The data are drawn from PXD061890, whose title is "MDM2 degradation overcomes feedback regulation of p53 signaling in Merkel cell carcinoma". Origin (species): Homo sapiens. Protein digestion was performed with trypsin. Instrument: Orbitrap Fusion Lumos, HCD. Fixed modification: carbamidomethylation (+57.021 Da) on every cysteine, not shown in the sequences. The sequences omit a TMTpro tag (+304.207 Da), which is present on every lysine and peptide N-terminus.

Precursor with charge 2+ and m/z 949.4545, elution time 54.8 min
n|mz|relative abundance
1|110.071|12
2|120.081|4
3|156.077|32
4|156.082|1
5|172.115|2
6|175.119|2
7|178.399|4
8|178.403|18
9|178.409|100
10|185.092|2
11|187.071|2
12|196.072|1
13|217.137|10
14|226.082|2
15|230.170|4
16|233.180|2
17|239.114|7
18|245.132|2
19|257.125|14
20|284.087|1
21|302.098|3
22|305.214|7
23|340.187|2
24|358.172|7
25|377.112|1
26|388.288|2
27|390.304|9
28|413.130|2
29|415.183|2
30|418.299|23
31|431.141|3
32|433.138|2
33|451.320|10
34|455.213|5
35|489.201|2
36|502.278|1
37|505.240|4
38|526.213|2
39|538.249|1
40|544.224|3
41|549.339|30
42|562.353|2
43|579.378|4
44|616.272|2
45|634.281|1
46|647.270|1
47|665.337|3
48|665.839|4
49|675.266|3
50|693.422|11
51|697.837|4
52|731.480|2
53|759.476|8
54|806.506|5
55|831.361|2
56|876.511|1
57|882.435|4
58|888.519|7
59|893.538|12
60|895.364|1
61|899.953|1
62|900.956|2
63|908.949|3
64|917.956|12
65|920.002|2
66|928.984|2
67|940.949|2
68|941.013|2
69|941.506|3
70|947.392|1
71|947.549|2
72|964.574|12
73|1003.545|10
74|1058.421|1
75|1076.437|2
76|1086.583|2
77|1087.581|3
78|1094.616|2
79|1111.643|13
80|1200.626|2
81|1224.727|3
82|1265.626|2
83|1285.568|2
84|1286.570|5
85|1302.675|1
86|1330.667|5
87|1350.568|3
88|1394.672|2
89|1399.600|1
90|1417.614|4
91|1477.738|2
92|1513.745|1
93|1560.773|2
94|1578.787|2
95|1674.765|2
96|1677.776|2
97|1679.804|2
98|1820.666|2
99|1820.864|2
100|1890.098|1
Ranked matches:
1. IMPLEDM(+15.99)NEFTTH - firm
Modifications: oxidation on M7; Chemical formula: C76[13C]7H129N17[15N]2O27S2; Monoisotopic mass: 1896.8922 Da; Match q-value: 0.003; From protein: Replication protein A 32 kDa subunit (RPA2, P15927); Species: Homo sapiens; Peptide ends: one end was not made by the enzyme; Order not fixed by the main ion series: P3-L4, M7-N8
Peak assignments: 110.071 (imm(H)), 120.081 (imm(F)), 156.077 (y1), 239.114 (y2-H2O), 257.125 (y2), 305.214 (whole tag), 340.187 (int PLE), 358.172 (y3), 377.112 (int DM(+15.99)N), 390.304 (a1), 418.299 (b1), 455.213 (int PLED), 505.240 (y4), 549.339 (b2), 616.272 (y5-H2O), 634.281 (y5), 731.480 (a4), 759.476 (b4), 831.361 (y7-CH4SO), 888.519 (b5), 895.364 (y7), 940.949 (precursor-NH3^2), 1003.545 (b6), 1086.583 (b7-CH4SO), 1087.581 (b7-CH4SO M+1), 1200.626 (b8-CH4SO), 1285.568 (y11-CH4SO)